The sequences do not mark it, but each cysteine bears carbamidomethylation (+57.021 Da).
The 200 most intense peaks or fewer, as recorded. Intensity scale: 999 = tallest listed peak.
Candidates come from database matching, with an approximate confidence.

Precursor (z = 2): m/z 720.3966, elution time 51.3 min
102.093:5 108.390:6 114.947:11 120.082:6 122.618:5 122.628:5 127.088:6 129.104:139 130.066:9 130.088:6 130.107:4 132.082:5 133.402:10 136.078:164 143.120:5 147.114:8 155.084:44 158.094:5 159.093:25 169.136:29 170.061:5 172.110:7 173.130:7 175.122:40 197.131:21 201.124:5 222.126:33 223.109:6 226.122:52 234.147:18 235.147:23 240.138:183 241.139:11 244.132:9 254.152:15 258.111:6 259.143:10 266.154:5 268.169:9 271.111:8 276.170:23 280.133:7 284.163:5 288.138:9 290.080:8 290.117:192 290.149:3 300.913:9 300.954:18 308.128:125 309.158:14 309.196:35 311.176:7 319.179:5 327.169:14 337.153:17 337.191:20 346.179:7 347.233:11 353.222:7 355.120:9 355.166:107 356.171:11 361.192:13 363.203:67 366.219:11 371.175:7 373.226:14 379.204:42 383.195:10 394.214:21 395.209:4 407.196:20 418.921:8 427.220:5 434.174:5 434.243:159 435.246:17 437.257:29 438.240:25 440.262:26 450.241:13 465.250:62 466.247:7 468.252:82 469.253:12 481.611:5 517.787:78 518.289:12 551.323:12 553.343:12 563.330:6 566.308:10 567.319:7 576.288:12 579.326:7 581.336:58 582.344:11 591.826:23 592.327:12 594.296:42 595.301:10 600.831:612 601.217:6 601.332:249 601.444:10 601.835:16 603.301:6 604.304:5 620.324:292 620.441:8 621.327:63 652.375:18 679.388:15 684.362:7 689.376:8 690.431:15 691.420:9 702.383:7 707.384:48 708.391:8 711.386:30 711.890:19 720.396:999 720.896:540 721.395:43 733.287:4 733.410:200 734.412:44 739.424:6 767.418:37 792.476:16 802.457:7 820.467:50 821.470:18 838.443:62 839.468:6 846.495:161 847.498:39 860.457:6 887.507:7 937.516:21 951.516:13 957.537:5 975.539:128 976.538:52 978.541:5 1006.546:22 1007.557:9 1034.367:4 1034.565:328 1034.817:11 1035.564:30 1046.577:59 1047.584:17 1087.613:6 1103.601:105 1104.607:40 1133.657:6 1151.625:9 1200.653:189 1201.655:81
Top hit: [-17.0265]-QKPGAELLWASTR, confident
PTMs: cyclisation to pyroglutamate on the N-terminus
Order not shown by the fragments: Q1-K2
Ions assigned: 720.40 (parent(2+)), 600.83 (y(11)(2+)), 720.90 (parent(2+)+i), 620.32 (y(5)), 601.33 (y(11)(2+)+i), 733.41 (y(6)), 1200.65 (y(11)), 240.14 (b(2)), 846.50 (y(7)), 434.24 (y(4)), 975.54 (y(8)), 355.17 (internal PGAE), 1103.60 (y(10)), 468.25 (internal PGAEL), 1201.66 (y(11)+i), 363.20 (y(3)), 621.33 (y(5)+i), 465.25 (b(5)), 1046.58 (y(9)), 581.34 (internal PGAELL), 976.54 (y(8)+i), 226.12 (internal PGA), 820.47 (b(8)), 707.38 (b(7)), 734.41 (y(6)+i), 155.08 (internal PG), 721.40 (parent(2+)+2i), 594.30 (b(6)), 175.12 (y(1)), 1104.61 (y(10)+i), 847.50 (y(7)+i), 309.20 (a(3)), 222.13 (b(2)-18), 711.39 (parent-18(2+)), 437.26 (a(5)), 159.09 (Imm-W), 276.17 (y(2)), 591.83 (y(11)-18(2+)), 1006.55 (b(9)), 394.21 (b(4)), 337.19 (b(3)), 711.89 (parent-18(2+)+i), 821.47 (b(8)+i), 435.25 (y(4)+i), 1047.58 (y(9)+i), 792.48 (a(8)), 601.84 (y(11)(2+)+2i), 679.39 (a(7)), 592.33 (y(11)-18(2+)+i), 576.29 (b(6)-18), 469.25 (internal PGAEL+i), 582.34 (internal PGAELL+i), 356.17 (internal PGAE+i), 366.22 (a(4)), 241.14 (b(2)+i), 259.14 (y(2)-17), 595.30 (b(6)+i), 1007.56 (b(9)+i), 708.39 (b(7)+i), 689.38 (b(7)-18), 802.46 (b(8)-18), 346.18 (y(3)-17), 603.30 (y(5)-17), 258.11 (internal GAE), 223.11 (b(2)-17), 127.09 (internal PG-28), 957.54 (y(8)-18), 158.09 (y(1)-17), 319.18 (b(3)-18)
Probably co-isolated: GSYVPVADTISGFK, 2+, precursor 720.88. Ions: 147.11 (y(1)), 308.13 (b(3)), 407.20 (b(4)), 438.24 (y(4)), 551.32 (y(5)), 652.38 (y(6)), 838.44 (y(8)), 937.52 (y(9)), 1034.57 (y(10))

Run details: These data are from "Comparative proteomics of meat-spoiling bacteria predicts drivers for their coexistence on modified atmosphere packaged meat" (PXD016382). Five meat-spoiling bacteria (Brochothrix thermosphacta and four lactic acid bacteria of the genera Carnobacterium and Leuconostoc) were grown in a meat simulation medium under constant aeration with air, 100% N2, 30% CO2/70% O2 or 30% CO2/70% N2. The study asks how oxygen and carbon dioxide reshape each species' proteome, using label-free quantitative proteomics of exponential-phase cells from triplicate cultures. Sample conditions: material: bacterial cells; medium: meat simulation medium; time: exponential growth phase. Digestion enzyme: trypsin. Acquisition details: instrument Q Exactive HF-X, fragmentation HCD.